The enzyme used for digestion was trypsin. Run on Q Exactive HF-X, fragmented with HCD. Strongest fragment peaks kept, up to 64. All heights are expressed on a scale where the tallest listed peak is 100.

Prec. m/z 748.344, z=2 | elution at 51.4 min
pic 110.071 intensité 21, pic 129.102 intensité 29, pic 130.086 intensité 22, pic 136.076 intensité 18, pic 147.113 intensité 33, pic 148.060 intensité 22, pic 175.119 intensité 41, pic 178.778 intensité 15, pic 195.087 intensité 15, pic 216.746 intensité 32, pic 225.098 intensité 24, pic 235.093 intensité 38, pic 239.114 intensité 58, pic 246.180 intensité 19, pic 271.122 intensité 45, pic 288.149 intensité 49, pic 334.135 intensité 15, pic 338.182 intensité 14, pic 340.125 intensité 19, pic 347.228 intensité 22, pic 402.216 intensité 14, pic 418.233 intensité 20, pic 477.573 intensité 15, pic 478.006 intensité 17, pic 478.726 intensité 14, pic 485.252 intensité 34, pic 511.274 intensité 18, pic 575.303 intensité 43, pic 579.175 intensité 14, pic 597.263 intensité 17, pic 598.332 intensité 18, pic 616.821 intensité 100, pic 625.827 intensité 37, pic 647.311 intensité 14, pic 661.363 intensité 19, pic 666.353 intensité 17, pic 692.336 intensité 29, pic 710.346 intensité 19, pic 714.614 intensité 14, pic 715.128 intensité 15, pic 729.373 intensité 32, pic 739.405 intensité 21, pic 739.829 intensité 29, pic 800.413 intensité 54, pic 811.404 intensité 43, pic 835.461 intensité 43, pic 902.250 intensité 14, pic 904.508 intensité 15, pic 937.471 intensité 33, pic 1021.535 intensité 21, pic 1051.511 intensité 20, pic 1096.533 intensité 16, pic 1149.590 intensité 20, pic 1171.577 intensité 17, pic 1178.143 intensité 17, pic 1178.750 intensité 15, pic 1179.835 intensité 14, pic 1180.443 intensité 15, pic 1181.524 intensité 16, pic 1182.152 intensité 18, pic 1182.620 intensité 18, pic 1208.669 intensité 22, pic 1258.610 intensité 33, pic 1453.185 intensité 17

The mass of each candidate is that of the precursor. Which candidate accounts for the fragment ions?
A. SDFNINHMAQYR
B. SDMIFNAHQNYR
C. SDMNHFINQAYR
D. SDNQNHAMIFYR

Option D: SDNQNHAMIFYR. The b and y ions that match come to 3 for A, 3 for B, 3 for C and 9 for D.

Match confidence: secure
Assignments: 175.119 [y_1], 338.182 [y_2], 485.252 [y_3], 598.332 [y_4], 729.373 [y_5], 800.413 [y_6], 937.471 [y_7], 1051.511 [y_8], 647.311 [y_10²⁺], 340.125 [b_6-NH3²⁺], 739.829 [precursor-NH3²⁺], 110.071 [imm H], 136.076 [imm Y]